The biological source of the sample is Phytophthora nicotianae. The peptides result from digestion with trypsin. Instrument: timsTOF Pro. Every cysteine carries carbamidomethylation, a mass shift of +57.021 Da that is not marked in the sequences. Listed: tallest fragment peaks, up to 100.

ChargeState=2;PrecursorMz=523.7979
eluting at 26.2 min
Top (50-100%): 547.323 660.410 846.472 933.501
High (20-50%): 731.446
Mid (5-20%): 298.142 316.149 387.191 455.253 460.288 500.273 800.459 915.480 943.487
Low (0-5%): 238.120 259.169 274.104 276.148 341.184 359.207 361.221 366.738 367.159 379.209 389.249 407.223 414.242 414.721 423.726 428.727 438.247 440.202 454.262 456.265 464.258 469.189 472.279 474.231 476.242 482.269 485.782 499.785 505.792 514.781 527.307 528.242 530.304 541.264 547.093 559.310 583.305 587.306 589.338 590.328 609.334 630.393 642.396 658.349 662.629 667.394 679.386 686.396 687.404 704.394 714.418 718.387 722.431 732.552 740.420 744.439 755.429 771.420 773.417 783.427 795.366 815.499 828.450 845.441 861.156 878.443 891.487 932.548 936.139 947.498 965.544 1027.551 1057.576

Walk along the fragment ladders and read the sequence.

Precursor m/z = 523.7979, charge = 2+, neutral mass = 1045.581 Da.

y ions read from the C-terminal end; the starting point is water plus a proton (19.018):
y? 389.249: +370.231 = residues not identified by this step
y? 460.288: +71.039 = A
y? 547.323: +87.035 = S
y? 660.410: +113.087 = L/I
y? 731.446: +71.036 = A
y? 846.472: +115.026 = D
y? 933.501: +87.029 = S
Last y -> MH+ (whole peptide): 113.09 = L/I

The b-ion series, read from the N-terminus, with a start of 1.007 (one proton):
b? 316.149: +315.142 = a gap that may be E + W (this step gives no order)
b? 387.191: +71.042 = A
b? 500.273: +113.082 = L/I
b? 587.306: +87.033 = S
b? 658.349: +71.043 = A
b? 771.420: +113.071 = L/I
Delta (MH+ - H2O - last b): 257.16 = a gap that may be R + T (this step gives no order)

What the steps support is LSDALSAL[257.16]; they leave the rest open. Mass does not tell L from I, so L stands for either.

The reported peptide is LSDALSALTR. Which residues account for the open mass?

TR weighs 257.149, for the gap of 257.16.
Calculated mass 1045.577 Da; observed 1045.581 Da.

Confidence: 0.99
Fragment matches:
389.249  y3
460.288  y4
547.323  y5
660.410  y6
731.446  y7
846.472  y8
933.501  y9
316.149  b3
387.191  b4
500.273  b5
587.306  b6
658.349  b7
771.420  b8
642.396  y6-H2O
714.418  y7-NH3
828.450  y8-H2O
915.480  y9-H2O
298.142  b3-H2O
482.269  b5-H2O
472.279  a5
559.310  a6
514.781  p-H2O^2+
274.104  int SDA